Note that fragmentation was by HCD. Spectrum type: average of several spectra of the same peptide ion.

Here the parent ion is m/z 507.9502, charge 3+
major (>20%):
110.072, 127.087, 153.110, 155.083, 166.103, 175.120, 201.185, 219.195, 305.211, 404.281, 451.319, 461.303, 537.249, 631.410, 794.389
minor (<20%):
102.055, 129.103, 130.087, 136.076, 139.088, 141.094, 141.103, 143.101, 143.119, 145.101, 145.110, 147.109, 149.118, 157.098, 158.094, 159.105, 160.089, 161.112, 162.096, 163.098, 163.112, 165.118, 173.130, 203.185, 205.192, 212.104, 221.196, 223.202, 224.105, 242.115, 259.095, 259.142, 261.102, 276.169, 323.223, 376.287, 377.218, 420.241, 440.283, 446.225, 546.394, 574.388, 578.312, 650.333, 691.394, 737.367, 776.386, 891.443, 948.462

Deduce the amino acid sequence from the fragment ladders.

The precursor at m/z 507.9502, charge 3+, has a neutral mass of 1520.829 Da.

y series, C-terminal end first, starting from the mass of water plus a proton (19.018):
y1 175.120: +156.102 = R
y2 276.169: +101.049 = T
y3 377.218: +101.049 = T
y(n) 537.249: +160.031 = a gap, perhaps C + G
y(n) 650.333: +113.084 = L/I
y(n) 737.367: +87.034 = S
y(n) 794.389: +57.022 = G
y(n) 891.443: +97.054 = P
y(n) 948.462: +57.019 = G
From the end of the y ladder to the whole peptide (MH+): 573.37 = a gap, perhaps L/I + R, after taking off the terminal +304.21

b ions in order from the N-terminus, measured from a proton (1.007):
b1 404.281: +403.274 = V with the terminal +304.21
b2 461.303: +57.022 = G
b3 574.388: +113.085 = L/I
b4 631.410: +57.022 = G

These steps get as far as [iTRAQ8plex]-VGLGPGSL[160.031 Da]TTR, leaving the gaps open. Read L as L or I.

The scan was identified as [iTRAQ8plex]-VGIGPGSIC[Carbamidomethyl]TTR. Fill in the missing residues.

160.031: C[Carbamidomethyl], 160.031 by calculation
The whole peptide comes to 1520.829 Da, against 1520.829 measured.

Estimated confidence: almost certain
Peak assignments: {"y1": 175.120, "y2": 276.169, "y3": 377.218, "y4": 537.249, "y5": 650.333, "y6": 737.367, "y7": 794.389, "y8": 891.443, "y8++": 446.225, "y9": 948.462, "b1": 404.281, "b2": 461.303, "b3": 574.388, "b4": 631.410, "y1-NH3": 158.094, "y2-NH3": 259.142, "y7-H2O": 776.386, "a1": 376.287, "a3": 546.394, "int(GPG)": 212.104, "int(PGS-H2O)": 224.105, "int(PGS)": 242.115, "cleaved tag": 305.211}